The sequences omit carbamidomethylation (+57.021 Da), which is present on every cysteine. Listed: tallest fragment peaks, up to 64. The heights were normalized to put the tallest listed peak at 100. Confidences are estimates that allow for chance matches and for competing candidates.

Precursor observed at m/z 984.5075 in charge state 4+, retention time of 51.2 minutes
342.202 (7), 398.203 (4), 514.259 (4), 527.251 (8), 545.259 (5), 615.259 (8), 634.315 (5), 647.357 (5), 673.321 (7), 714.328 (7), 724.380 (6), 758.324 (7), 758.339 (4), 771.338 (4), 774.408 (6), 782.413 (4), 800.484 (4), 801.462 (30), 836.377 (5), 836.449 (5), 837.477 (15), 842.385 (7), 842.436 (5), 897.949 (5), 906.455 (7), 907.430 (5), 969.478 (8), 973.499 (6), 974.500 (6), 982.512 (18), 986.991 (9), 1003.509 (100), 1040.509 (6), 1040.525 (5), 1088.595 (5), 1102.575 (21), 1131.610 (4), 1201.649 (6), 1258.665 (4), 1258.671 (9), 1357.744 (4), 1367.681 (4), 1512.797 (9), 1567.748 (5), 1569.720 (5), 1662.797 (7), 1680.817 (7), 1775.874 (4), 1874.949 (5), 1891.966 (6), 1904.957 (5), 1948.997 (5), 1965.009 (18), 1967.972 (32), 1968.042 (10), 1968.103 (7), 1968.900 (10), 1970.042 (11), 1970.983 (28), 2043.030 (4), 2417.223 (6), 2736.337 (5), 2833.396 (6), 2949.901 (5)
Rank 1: SENTLQYASTNEKTLIVAPQTAGCVGVVPMQCLQVK
Confidence: fairly confident, 90%
Modifications: only the fixed ones | Molecular formula: C168H280N46O56S3 | Bonds covered: 16 of 35 | Protein's organism: Chryseobacterium nematophagum | Measured neutral mass: 3934.001 Da
Labelled peaks:
- y_5, 647.357
- y_7, 906.455
- y_8, 1003.509
- y_9, 1102.575
- y_10, 1201.649
- y_11, 1258.665
- y_12, 1357.744
- y_17, 1874.949
- y_19, 2043.030
- b_5, 545.259
- b_6, 673.321
- b_7, 836.377
- b_8, 907.430
- b_14, 1567.748
- b_15, 1680.817
- b_18++, 982.512
- b_26++, 1367.681
- b_27, 2833.396
- b_5-H2O, 527.251
- b_15-H2O, 1662.797
- b_16-H2O, 1775.874
- b_18-H2O++, 973.499
- int APQT, 398.203
- int PQTAGC, 615.259
- int PMQCLQ, 758.339

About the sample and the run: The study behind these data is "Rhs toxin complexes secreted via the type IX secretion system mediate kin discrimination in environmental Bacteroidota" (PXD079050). Taxonomy: Chryseobacterium nematophagum. The sample: material: culture supernatant (secreted proteins); time: overnight culture; extract: TCA precipitation. enzyme=trypsin. Measured on timsTOF HT.